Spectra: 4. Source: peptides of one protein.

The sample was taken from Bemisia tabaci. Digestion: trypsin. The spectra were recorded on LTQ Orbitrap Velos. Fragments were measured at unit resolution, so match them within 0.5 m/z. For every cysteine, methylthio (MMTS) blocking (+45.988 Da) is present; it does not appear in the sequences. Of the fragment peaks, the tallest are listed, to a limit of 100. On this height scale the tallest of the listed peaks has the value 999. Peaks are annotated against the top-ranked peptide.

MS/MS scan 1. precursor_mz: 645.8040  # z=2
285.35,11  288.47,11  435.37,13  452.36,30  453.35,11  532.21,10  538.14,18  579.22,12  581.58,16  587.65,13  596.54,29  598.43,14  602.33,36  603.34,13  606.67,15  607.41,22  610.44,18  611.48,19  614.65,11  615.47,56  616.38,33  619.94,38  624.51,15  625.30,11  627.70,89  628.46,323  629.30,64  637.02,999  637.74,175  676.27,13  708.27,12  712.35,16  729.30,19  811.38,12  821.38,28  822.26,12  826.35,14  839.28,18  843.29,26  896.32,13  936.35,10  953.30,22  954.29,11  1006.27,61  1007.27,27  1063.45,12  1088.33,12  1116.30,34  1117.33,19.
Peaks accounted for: {"y4": 452.36, "y7": 843.29, "y8": 1006.27, "b8": 953.30, "b9": 1116.30, "b6-H2O": 821.38, "prec-H2O 2+": 637.02, "prec-NH3 2+": 637.74, "y4 isotope": 453.35, "b8 isotope": 954.29, "y8 isotope": 1007.27, "b9 isotope": 1117.33}
Candidates: {"QRYNNYGGYR": 0.99}

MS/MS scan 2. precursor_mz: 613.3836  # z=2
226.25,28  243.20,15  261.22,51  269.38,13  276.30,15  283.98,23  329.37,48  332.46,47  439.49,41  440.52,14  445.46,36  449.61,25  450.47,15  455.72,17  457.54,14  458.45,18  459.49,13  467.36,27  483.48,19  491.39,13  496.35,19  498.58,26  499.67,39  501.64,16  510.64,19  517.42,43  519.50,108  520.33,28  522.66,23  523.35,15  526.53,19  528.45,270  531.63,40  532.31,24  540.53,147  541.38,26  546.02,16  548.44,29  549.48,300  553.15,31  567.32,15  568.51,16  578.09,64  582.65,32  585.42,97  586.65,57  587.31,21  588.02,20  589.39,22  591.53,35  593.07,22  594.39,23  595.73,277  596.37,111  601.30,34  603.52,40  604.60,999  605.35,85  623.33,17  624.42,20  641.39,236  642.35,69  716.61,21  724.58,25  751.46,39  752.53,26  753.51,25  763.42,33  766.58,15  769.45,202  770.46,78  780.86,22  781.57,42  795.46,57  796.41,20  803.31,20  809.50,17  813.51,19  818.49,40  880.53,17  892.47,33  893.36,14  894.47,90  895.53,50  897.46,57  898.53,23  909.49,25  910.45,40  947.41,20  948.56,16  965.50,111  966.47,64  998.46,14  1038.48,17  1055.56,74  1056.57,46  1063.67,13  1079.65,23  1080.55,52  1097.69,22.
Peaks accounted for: {"y2": 261.22, "y6": 641.39, "y7": 769.45, "y8": 897.46, "y10": 1055.56, "y10 2+": 528.45, "b6": 585.42, "b8": 781.57, "b9": 894.47, "b10": 965.50, "b11": 1079.65, "b11 2+": 540.53, "y10-H2O 2+": 519.50, "b8-H2O": 763.42, "prec-H2O 2+": 604.60, "prec-NH3 2+": 605.35, "y6 isotope": 642.35, "y7 isotope": 770.46, "b9 isotope": 895.53, "y8 isotope": 898.53, "b10 isotope": 966.47, "y10 isotope": 1056.57}
Candidates: {"AVGTKKPVLANK": 0.99}

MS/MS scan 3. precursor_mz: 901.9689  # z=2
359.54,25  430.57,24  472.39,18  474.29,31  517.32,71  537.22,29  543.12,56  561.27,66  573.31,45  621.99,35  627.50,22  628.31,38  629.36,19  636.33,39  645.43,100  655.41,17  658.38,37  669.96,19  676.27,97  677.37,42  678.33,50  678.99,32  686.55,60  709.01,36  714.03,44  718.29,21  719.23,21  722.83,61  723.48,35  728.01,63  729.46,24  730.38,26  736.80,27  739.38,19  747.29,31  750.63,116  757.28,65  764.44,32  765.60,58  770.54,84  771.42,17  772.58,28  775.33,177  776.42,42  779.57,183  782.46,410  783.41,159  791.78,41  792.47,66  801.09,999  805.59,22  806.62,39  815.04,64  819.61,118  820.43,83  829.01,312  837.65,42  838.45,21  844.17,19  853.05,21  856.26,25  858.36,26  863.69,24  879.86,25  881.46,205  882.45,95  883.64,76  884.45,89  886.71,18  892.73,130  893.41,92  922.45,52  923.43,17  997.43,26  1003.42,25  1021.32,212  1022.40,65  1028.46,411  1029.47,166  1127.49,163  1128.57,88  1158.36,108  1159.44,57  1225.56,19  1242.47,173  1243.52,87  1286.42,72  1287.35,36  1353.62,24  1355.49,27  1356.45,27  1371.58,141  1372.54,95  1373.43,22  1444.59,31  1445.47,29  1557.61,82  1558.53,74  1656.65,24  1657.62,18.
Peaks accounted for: {"y5": 517.32, "y6": 645.43, "y7": 782.46, "y8": 881.46, "y9": 1028.46, "y10": 1127.49, "y11": 1242.47, "y12": 1371.58, "y13 2+": 750.63, "y14 2+": 801.09, "y15 2+": 858.36, "b5": 561.27, "b6": 676.27, "b7": 775.33, "b8": 922.45, "b9": 1021.32, "b10": 1158.36, "b11": 1286.42, "b13": 1444.59, "b14": 1557.61, "b14 2+": 779.57, "b15": 1656.65, "b15 2+": 829.01, "y6-NH3": 628.31, "y11-NH3": 1225.56, "y12-H2O": 1353.62, "b5-H2O": 543.12, "b7-H2O": 757.28, "b9-H2O": 1003.42, "b12-H2O": 1355.49, "a7": 747.29, "prec-H2O 2+": 892.73, "y6-NH3 isotope": 629.36, "b6 isotope": 677.37, "b7 isotope": 776.42, "y7 isotope": 783.41, "y8 isotope": 882.45, "b8 isotope": 923.43, "b9 isotope": 1022.40, "y9 isotope": 1029.47, "y10 isotope": 1128.57, "b10 isotope": 1159.44, "y11 isotope": 1243.52, "b11 isotope": 1287.35, "y12 isotope": 1372.54, "b13 isotope": 1445.47, "b14 isotope": 1558.53, "b15 isotope": 1657.62}
Candidates: {"SDTKEDVFVHQSAIVK": 0.99}

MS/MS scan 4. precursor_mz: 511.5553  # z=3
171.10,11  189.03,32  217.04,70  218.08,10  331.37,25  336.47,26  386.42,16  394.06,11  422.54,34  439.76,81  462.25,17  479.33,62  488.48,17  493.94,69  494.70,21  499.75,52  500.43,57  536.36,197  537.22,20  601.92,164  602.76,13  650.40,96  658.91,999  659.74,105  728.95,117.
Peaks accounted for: {"y6 2+": 336.47, "y9 2+": 479.33, "y10 2+": 536.36, "y11 2+": 601.92, "y12 2+": 658.91, "y12 3+": 439.76, "b2": 217.04, "b3": 331.37, "b4": 462.25, "a2": 189.03}
Candidates: {"SENMNNGDGEGRPR": 0.99}

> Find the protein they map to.
CSD domain-containing protein (BEMITA_LOCUS4728, A0A9P0F1Y9).

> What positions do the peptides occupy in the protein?
AVGTKKPVLANK (13-24), SDTKEDVFVHQSAIVK (44-59), QRYNNYGGYR (160-169), SENMNNGDGEGRPR (219-232).

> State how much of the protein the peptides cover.
Covered residues: 52/272 (19%).